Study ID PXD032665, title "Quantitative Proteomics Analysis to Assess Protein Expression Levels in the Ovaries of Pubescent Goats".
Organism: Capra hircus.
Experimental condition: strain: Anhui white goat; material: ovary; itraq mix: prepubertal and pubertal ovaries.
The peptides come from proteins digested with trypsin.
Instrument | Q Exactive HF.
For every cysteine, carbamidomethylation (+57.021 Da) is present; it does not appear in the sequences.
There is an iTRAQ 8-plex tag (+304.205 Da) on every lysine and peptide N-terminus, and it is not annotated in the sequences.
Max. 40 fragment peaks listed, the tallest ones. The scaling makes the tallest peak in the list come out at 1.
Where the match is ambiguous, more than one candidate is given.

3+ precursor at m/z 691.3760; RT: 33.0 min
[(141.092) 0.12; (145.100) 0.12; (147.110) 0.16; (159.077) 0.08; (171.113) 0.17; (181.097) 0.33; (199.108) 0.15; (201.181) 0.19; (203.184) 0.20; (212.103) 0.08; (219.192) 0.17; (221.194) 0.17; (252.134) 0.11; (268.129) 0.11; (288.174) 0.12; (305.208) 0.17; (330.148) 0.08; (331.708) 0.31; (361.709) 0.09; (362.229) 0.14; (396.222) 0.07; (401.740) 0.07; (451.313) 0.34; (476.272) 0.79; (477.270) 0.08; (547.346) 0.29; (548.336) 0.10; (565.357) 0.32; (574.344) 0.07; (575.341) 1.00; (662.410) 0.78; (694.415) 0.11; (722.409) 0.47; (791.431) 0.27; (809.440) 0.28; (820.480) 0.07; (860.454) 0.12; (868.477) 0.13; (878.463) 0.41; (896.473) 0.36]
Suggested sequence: GNVFSSPTASGTPNK
Certainty: 99%
Molecular formula: C76[13C]14H146N24[15N]2O29
Error: -4.7 ppm
Intensity explained: 79%
Stretches of unproven order: P7-S10, G11-T12
Fragment annotation: 159.077 = internal AS, 171.113 = internal PT-CO, 181.097 = internal PT-H2O, 199.108 = internal PT, 212.103 = internal PN, 305.208 = tag ion, 331.708 = y3++, 362.229 = b1, 401.740 = y5-H2O++, 451.313 = y1, 476.272 = b2, 547.346 = a3, 548.336 = y2-NH3, 565.357 = y2, 575.341 = b3, 662.410 = y3, 694.415 = a4, 722.409 = b4, 791.431 = b5-H2O, 809.440 = b5, 820.480 = y5, 868.477 = a6, 878.463 = b6-H2O, 896.473 = b6